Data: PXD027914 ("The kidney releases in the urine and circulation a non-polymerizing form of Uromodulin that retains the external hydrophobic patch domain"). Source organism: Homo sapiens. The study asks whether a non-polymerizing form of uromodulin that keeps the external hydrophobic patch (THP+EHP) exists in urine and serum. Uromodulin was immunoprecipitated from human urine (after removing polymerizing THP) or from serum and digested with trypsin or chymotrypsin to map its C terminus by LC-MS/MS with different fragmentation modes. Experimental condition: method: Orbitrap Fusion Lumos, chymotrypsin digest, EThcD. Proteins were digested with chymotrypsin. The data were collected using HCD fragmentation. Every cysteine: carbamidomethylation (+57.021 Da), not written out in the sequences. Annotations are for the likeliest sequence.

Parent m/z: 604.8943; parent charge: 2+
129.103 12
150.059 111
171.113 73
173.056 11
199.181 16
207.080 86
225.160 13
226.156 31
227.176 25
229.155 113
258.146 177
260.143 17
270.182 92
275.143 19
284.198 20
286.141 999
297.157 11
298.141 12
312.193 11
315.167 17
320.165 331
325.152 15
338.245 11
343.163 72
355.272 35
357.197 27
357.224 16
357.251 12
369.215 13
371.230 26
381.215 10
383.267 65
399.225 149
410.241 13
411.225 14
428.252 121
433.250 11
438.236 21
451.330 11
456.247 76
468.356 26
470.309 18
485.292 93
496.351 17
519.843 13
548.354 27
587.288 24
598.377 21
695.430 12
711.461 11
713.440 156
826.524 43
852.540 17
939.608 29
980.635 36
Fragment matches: 229.16 = y2+ +PL | 357.25 = y3+ +K | 713.44 = y6+ +PKM | 357.22 = y6++ | 826.52 = y7+ +L | 939.61 = y8+ +L | 470.31 = y8++ | 519.84 = y9++ +V | 548.35 = y10++ +G | 171.11 = b2+ +LG | 270.18 = b3+ +V | 383.27 = b4+ +L | 496.35 = b5+ +L | 852.54 = b8+ +PKM | 980.64 = b9+ +K | 355.27 = a4+ | 468.36 = a5+ | 357.20 = internal PKM | 485.29 = internal PKMK
Best candidate: LGVLLPKMKPL
P(correct): 99%
Could also be: n/a
PTMs: none | Calculated monoisotopic mass: 1207.7726 Da | Mass error: +1.2 ppm | Share of listed intensity explained: 26% | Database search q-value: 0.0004 | Protein's organism: Homo sapiens | Observed mass: 1207.774 Da | Residues whose order the peaks leave open: P6-M8, P10-L11